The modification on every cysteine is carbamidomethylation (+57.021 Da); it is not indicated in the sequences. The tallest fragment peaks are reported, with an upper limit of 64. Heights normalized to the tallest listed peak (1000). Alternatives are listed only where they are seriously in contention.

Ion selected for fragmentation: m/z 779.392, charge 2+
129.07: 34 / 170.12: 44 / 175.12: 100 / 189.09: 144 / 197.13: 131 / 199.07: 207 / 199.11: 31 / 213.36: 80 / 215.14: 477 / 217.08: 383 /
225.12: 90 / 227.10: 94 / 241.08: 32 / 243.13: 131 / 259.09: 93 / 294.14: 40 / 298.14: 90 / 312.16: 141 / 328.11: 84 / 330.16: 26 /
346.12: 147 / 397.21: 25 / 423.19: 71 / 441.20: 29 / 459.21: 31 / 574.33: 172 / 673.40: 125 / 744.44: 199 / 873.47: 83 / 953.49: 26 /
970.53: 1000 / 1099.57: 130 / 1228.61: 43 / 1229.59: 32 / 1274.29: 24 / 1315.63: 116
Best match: EISEEPEAVANTIR
Probability: 99%
Modifications: none; Formula: C65H108N18O26; Backbone bonds with an ion: 9 of 13; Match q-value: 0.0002; Measured neutral mass: 1556.769 Da; Residues whose order the peaks leave open: E1-I2, A10-I13
Marked peaks:
- y1, 175.12
- y5, 574.33
- y6, 673.40
- y7, 744.44
- y8, 873.47
- y9, 970.53
- y10, 1099.57
- y11, 1228.61
- y12, 1315.63
- b2, 243.13
- b3, 330.16
- b4, 459.21
- y9-NH3, 953.49
- b2-H2O, 225.12
- b3-H2O, 312.16
- b4-H2O, 441.20
- a2, 215.14
- SE-CO internal, 189.09
- SE-H2O internal, 199.07
- EP-CO internal, 199.11
- SE internal, 217.08
- EP internal, 227.10
- EE-H2O internal, 241.08
- EE internal, 259.09
- PEA internal, 298.14
- SEE-H2O internal, 328.11
- SEE internal, 346.12
- PEAV internal, 397.21

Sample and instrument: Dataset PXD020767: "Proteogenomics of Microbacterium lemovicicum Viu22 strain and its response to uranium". Derived from Microbacterium sp. LEw-1055. The sample: strain: Viu22. Proteins were proteolysed with trypsin. For these measurements the instrument was Q Exactive HF.